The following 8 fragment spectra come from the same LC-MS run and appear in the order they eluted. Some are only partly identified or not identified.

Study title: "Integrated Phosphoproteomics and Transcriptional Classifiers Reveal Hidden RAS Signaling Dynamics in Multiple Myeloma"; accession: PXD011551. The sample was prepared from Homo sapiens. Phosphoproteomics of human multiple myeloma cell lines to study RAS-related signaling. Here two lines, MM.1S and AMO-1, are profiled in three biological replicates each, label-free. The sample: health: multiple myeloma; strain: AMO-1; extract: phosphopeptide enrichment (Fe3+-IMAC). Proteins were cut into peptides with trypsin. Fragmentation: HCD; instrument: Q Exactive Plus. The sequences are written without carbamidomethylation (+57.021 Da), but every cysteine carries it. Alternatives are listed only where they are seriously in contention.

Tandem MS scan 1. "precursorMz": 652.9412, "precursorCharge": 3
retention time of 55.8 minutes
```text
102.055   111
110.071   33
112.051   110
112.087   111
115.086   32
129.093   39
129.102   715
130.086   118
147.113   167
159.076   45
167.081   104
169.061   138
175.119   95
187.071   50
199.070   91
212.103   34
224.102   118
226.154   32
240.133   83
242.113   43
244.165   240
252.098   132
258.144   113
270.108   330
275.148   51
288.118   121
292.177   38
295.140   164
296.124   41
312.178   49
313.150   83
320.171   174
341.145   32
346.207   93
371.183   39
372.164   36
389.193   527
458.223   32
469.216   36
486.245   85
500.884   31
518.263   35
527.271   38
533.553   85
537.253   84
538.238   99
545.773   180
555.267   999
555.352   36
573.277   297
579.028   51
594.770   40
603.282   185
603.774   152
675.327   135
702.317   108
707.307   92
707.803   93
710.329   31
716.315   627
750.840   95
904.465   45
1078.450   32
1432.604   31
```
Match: EGTAPS(+79.97)EN(+0.98)GETKAEEAQK
Posterior probability: 90%
Not ruled out: none
Annotated peaks: y1 at 147.113 | y3 at 346.207 | y6 at 675.327 | y8 at 904.465 | y10(2+) at 545.773 | y11(2+) at 603.282 | b2 at 187.071 | b3 at 288.118 | y1-H2O at 129.102 | y1-NH3 at 130.086 | y2-NH3 at 258.144 | y4-NH3 at 458.223 | y10-NH3(2+) at 537.253 | y11-NH3(2+) at 594.770 | y13-H3PO4(2+) at 702.317 | y14-H3PO4(2+) at 750.840 | b2-H2O at 169.061 | b3-H2O at 270.108 | b4-H2O at 341.145 | a1 at 102.055 | a2 at 159.076

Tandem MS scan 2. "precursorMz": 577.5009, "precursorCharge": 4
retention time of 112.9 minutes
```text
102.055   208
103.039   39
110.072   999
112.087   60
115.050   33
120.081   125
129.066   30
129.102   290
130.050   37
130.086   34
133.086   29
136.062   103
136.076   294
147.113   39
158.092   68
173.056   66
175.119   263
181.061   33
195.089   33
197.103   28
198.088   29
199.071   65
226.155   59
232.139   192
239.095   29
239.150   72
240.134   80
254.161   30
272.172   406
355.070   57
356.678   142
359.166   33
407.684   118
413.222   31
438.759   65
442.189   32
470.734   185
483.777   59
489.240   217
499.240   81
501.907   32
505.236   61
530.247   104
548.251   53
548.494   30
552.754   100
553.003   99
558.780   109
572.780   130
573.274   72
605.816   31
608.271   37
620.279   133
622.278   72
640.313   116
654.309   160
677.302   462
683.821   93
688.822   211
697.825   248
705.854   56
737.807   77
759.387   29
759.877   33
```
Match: SRDRQS(+79.97)LDGFYSHGMGAEGR at M+1
Posterior probability: 80%
Not ruled out: S(+79.97)RDRQSLDGFYSHGMGAEGR at M+1, probability 20%
Annotated peaks (first sequence): y1 at 175.119 | y2 at 232.139 | y5 at 489.240 | y6 at 620.279 | y7 at 677.302 | y8(2+) at 407.684 | b3 at 359.166 | y1-NH3 at 158.092 | y9-H2O(2+) at 442.189 | b6-H3PO4(2+) at 356.678 | b7-H3PO4(2+) at 413.222 | b8-H3PO4(2+) at 470.734 | b9-H3PO4(2+) at 499.240 | b10-H3PO4(2+) at 572.780 | b11-H3PO4(2+) at 654.309 | b12-H3PO4(2+) at 697.825 | b12-H2O(2+) at 737.807 | parent-H3PO4(4+) at 552.754 | GA internal at 129.066 | DG internal at 173.056 | HG internal at 195.089 | E immonium at 102.055 | H immonium at 110.072 | R-NH3 immonium at 112.087 | F immonium at 120.081 | Y immonium at 136.076 | parent-H3PO4(4+) M+1 at 553.003

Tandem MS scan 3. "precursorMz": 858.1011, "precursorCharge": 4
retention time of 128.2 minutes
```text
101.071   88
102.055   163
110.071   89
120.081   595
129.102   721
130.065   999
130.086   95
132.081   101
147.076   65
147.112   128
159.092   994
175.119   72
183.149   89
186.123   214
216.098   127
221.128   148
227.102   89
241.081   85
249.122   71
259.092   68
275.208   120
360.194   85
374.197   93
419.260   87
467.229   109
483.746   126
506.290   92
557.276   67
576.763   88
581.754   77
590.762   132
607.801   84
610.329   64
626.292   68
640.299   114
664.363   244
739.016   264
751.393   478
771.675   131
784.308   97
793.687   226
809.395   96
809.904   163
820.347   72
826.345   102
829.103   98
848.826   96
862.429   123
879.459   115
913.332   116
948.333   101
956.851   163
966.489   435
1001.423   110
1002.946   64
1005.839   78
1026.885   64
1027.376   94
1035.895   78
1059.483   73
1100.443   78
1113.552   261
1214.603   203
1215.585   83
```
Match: SSGKGNSSDHEGCWNEES(+79.97)WTFSQSGTSGSKK at M+1
Posterior probability: 45%
Not ruled out: SSGKGNS(+79.97)SDHEGCWNEESWTFSQSGTSGSKK at M+1, probability 15%; SSGKGNSS(+79.97)DHEGCWNEESWTFSQSGTSGSKK at M+1, probability 10%; SS(+79.97)GKGNSSDHEGCWNEESWTFSQSGTSGSKK at M+1, probability 10%
Annotated peaks (first sequence): y1 at 147.112 | y2 at 275.208 | y4 at 419.260 | y5 at 506.290 | y7 at 664.363 | y8 at 751.393 | y9 at 879.459 | y10 at 966.489 | y10(2+) at 483.746 | y11 at 1113.552 | y11(2+) at 557.276 | y12 at 1214.603 | y12(2+) at 607.801 | b4 at 360.194 | b9 at 820.347 | y1-H2O at 129.102 | y1-NH3 at 130.086 | y9-NH3 at 862.429 | b18-H2O(2+) at 1005.839 | a2 at 147.076 | GK internal at 186.123 | SQ internal at 216.098 | TF-CO internal at 221.128 | EE-H2O internal at 241.081 | TF internal at 249.122 | EE internal at 259.092 | Q immonium at 101.071 | E immonium at 102.055 | H immonium at 110.071 | F immonium at 120.081 | W immonium at 159.092

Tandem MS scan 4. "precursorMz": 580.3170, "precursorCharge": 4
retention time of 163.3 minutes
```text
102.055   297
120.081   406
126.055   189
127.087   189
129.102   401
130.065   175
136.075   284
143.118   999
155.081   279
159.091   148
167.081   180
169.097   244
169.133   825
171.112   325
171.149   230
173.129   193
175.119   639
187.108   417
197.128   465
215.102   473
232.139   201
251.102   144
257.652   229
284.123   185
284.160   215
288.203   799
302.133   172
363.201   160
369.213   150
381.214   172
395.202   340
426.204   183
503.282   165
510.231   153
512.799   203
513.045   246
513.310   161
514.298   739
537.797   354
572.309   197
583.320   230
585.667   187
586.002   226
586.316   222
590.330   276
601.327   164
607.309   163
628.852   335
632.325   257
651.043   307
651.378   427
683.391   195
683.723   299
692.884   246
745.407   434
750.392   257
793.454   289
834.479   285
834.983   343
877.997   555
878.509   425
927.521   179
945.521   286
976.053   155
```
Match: AVPPVSPELRKPGPPLS(+79.97)PEIR at M+2
Posterior probability: 90%
Not ruled out: AVPPVS(+79.97)PELRKPGPPLSPEIR at M+2, probability 5%
Annotated peaks (first sequence): y1 at 175.119 | y2 at 288.203 | y4 at 514.298 | y4(2+) at 257.652 | b2 at 171.112 | y5-H3PO4 at 583.320 | y7-H3PO4 at 793.454 | y15-H3PO4(2+) at 834.479 | y16-H3PO4(2+) at 877.997 | y18-H3PO4(2+) at 976.053 | a2 at 143.118 | PVS internal at 284.160 | PPVS internal at 381.214 | PPVSPE internal at 607.309 | E immonium at 102.055 | y15-H3PO4(2+) M+1 at 834.983

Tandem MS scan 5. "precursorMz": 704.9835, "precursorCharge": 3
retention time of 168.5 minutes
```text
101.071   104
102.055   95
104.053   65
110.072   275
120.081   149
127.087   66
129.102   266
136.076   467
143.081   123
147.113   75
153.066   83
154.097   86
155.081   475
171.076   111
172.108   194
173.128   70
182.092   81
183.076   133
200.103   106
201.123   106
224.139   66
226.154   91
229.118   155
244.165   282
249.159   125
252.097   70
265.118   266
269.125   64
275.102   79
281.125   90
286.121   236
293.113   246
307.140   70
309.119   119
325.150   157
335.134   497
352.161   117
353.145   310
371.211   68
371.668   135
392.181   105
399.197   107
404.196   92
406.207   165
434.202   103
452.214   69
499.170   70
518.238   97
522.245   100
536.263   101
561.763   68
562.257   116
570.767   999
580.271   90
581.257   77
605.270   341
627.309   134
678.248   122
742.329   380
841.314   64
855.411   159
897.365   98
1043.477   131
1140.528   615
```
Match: QAS(+79.97)TVEYLPGMLHSNCPK at M+1
Posterior probability: 70%
Not ruled out: QAST(+79.97)VEYLPGMLHSNCPK at M+1, probability 30%
Annotated peaks (first sequence): y1 at 147.113 | y2 at 244.165 | y3 at 404.196 | y4 at 518.238 | y5 at 605.270 | y6 at 742.329 | y6(2+) at 371.668 | y7 at 855.411 | y9 at 1043.477 | y9(2+) at 522.245 | y10 at 1140.528 | y10(2+) at 570.767 | y11(2+) at 627.309 | b2 at 200.103 | y1-H2O at 129.102 | y2-H2O at 226.154 | y10-H2O(2+) at 561.763 | y10-NH3(2+) at 562.257 | b2-H2O at 182.092 | b2-NH3 at 183.076 | b3-H3PO4 at 269.125 | b6-H2O at 678.248 | b7-H2O at 841.314 | a1 at 101.071 | a2 at 172.108 | PG-CO internal at 127.087 | PG internal at 155.081 | TV-CO internal at 173.128 | TV internal at 201.123 | VE internal at 229.118 | EY-CO internal at 265.118 | EY-H2O internal at 275.102 | PGM internal at 286.121 | EY internal at 293.113 | VEY internal at 392.181 | HSNC internal at 499.170 | PGMLH internal at 536.263 | E immonium at 102.055 | M immonium at 104.053 | H immonium at 110.072 | Y immonium at 136.076

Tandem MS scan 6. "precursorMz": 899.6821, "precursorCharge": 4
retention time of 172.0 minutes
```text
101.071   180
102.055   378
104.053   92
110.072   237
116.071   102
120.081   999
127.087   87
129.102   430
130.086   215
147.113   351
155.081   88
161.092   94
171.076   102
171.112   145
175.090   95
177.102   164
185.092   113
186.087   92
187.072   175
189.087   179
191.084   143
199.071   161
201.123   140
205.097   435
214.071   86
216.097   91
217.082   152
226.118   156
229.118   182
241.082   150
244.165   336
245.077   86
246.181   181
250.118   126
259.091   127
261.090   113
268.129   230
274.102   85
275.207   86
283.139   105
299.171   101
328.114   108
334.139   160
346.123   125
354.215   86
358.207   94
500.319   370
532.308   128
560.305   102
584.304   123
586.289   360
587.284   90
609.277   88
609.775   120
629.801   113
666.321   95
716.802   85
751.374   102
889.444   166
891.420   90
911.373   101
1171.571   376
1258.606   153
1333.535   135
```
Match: STPSTSTT(+79.97)PTATQPTSLGQLAVQSPGQSNQTTNPK at M+2
Posterior probability: 20%
Not ruled out: STPSTS(+79.97)TTPTATQPTSLGQLAVQSPGQSNQTTNPK at M+2, probability 10%; STPS(+79.97)TSTTPTATQPTSLGQLAVQSPGQSNQTTNPK at M+2, probability 5%
Annotated peaks (first sequence): y1 at 147.113 | y2 at 244.165 | y3 at 358.207 | y5 at 560.305 | y8 at 889.444 | y11 at 1171.571 | y11(2+) at 586.289 | y12 at 1258.606 | y12(2+) at 629.801 | b2 at 189.087 | y1-H2O at 129.102 | y1-NH3 at 130.086 | b2-H2O at 171.076 | b3-H2O at 268.129 | a2 at 161.092 | PGQ internal at 283.139 | LGQ internal at 299.171 | PTSLGQ internal at 584.304 | Q immonium at 101.071

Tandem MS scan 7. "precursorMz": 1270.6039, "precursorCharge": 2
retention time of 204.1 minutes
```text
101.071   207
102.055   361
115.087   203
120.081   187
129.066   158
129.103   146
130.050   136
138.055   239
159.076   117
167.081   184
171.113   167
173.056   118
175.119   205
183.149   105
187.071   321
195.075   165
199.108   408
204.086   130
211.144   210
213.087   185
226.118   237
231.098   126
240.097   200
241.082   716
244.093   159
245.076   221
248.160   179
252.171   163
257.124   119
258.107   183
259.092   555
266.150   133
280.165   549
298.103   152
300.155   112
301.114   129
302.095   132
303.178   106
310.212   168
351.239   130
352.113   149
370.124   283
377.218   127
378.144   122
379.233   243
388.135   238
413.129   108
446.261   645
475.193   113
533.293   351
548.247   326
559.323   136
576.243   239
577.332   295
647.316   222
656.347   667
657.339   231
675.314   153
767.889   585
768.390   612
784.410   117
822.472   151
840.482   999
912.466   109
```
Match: TPS(+79.97)PLVLEGTIEQSS(+79.97)PPLSPTTK at M+1
Posterior probability: 55%
Not ruled out: TPS(+79.97)PLVLEGTIEQS(+79.97)SPPLSPTTK at M+1, probability 20%; T(+79.97)PSPLVLEGTIEQSS(+79.97)PPLSPTTK at M+1, probability 10%
Annotated peaks (first sequence): y2 at 248.160 | y4 at 446.261 | y5 at 533.293 | y8 at 840.482 | b2 at 199.108 | b5 at 576.243 | b6 at 675.314 | y1-H2O at 129.103 | y8-H2O at 822.472 | b6-H3PO4 at 577.332 | a2 at 171.113 | a5 at 548.247 | a6 at 647.316 | LEG internal at 300.155 | PLV internal at 310.212 | S(+79.97)PL internal at 378.144 | PS(+79.97)PL internal at 475.193 | Q immonium at 101.071 | E immonium at 102.055

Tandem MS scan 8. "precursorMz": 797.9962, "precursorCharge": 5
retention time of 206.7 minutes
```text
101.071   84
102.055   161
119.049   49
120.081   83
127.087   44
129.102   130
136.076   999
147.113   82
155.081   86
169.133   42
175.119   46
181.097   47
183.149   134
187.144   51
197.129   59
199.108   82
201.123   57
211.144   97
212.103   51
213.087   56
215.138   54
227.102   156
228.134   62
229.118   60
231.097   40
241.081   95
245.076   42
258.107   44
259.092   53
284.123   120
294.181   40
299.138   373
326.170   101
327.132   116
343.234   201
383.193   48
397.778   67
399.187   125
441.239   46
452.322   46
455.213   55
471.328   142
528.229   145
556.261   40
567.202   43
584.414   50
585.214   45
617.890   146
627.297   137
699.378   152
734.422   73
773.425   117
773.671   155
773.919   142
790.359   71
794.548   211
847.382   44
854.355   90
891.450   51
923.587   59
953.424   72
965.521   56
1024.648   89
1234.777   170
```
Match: YYPTAEEVY(+79.97)GPEVETIVQEEDTQPLTEPIIKPVK at M+1
Posterior probability: 60%
Not ruled out: YYPTAEEVYGPEVET(+79.97)IVQEEDTQPLTEPIIKPVK at M+1, probability 20%; YYPTAEEVYGPEVETIVQEEDT(+79.97)QPLTEPIIKPVK at M+1, probability 10%
Annotated peaks (first sequence): y1 at 147.113 | y3 at 343.234 | y4 at 471.328 | y5 at 584.414 | y7 at 794.548 | y7(2+) at 397.778 | y8 at 923.587 | y9 at 1024.648 | y11 at 1234.777 | y11(2+) at 617.890 | b2 at 327.132 | b7 at 854.355 | b8 at 953.424 | y1-H2O at 129.102 | a2 at 299.138 | GP-CO internal at 127.087 | GP internal at 155.081 | PV-CO internal at 169.133 | PT-H2O internal at 181.097 | PL-CO internal at 183.149 | TI-CO internal at 187.144 | PV internal at 197.129 | PT internal at 199.108 | EV-CO internal at 201.123 | PL internal at 211.144 | ET-H2O internal at 213.087 | TI internal at 215.138 | PE internal at 227.102 | VQ internal at 228.134 | EV internal at 229.118 | ET internal at 231.097 | EE-H2O internal at 241.081 | ED internal at 245.076 | QE internal at 258.107 | EE internal at 259.092 | GPE internal at 284.123 | PEV internal at 326.170 | GPEV internal at 383.193 | PTAE internal at 399.187 | PIIK internal at 452.322 | PEVE internal at 455.213 | PTAEE internal at 528.229 | PEVET internal at 556.261 | PTAEEV internal at 627.297 | Q immonium at 101.071 | E immonium at 102.055 | Y immonium at 136.076